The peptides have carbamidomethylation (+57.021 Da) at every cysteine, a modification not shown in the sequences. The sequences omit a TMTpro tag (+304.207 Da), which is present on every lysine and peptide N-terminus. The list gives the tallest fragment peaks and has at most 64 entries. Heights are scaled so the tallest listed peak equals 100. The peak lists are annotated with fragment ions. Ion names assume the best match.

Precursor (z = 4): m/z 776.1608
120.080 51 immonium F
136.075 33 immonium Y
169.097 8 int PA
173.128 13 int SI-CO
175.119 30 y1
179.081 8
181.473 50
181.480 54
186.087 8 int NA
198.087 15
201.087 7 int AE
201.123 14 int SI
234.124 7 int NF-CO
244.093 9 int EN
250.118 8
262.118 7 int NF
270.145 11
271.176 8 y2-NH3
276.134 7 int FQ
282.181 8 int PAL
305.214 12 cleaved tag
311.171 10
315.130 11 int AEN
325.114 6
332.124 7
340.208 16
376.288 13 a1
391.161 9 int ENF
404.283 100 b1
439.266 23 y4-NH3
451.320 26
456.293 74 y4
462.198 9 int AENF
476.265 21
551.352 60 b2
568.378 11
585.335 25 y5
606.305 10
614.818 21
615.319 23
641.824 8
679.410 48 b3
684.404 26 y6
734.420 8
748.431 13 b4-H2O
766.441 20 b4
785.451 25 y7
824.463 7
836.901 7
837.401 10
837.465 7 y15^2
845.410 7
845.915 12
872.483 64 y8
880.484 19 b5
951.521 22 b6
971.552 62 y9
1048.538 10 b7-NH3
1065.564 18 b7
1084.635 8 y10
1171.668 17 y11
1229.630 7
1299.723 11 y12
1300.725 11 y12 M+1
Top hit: VFQSNANYAENFIQSIVSTVEPALR - very high, 99%
Mods: only the fixed ones; Theoretical neutral mass: 3100.6154 Da; Precursor error: -0.4 ppm; Explained intensity: 72%; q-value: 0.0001; Source protein: Phosphoglucomutase-1 (Pgm1, Q9D0F9); Organism: Mus musculus; Residues whose order the peaks leave open: Y8-E10, N11-I13, P22-L24

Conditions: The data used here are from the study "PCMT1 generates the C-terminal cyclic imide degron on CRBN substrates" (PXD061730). Organisms in this study: Homo sapiens and Mus musculus. Experimental condition: run type: fraction series; material: hippocampus; tmt channels: wild type and Crbn knockout mice (4 each); fraction: 14. enzyme=trypsin. Fragmentation by HCD; spectra measured on Orbitrap Eclipse.